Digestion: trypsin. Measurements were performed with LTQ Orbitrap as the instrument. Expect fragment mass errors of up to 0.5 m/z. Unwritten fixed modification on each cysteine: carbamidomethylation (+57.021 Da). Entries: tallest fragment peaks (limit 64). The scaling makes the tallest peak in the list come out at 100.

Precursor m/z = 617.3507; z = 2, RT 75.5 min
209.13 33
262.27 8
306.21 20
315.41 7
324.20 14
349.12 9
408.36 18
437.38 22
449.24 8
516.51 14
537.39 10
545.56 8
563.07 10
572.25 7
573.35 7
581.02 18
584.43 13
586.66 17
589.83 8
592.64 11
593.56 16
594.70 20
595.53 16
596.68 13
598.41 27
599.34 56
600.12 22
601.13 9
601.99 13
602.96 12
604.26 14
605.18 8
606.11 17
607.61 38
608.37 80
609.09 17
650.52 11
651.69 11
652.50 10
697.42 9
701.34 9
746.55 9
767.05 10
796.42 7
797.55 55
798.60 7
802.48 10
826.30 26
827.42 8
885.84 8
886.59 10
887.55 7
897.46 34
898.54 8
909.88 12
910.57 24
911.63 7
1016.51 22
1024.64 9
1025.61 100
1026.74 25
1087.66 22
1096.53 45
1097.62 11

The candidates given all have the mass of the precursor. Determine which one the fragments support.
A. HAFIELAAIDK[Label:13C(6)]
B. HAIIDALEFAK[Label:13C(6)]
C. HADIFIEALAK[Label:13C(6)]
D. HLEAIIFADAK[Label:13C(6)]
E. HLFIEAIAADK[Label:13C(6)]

The answer is C. b and y ions matched: 5 for A, 3 for B, 16 for C, 1 for D and 3 for E.

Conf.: 99%
Peak annotations: 408.36 y4, 537.39 y5, 650.52 y6, 797.55 y7, 910.57 y8, 1025.61 y9, 1096.53 y10, 209.13 b2, 324.20 b3, 437.38 b4, 584.43 b5, 697.42 b6, 826.30 b7, 897.46 b8, 306.21 b3-H2O, 608.37 parent-H2O++, 798.60 y7 13C, 827.42 b7 13C, 898.54 b8 13C, 911.63 y8 13C, 1026.74 y9 13C, 1097.62 y10 13C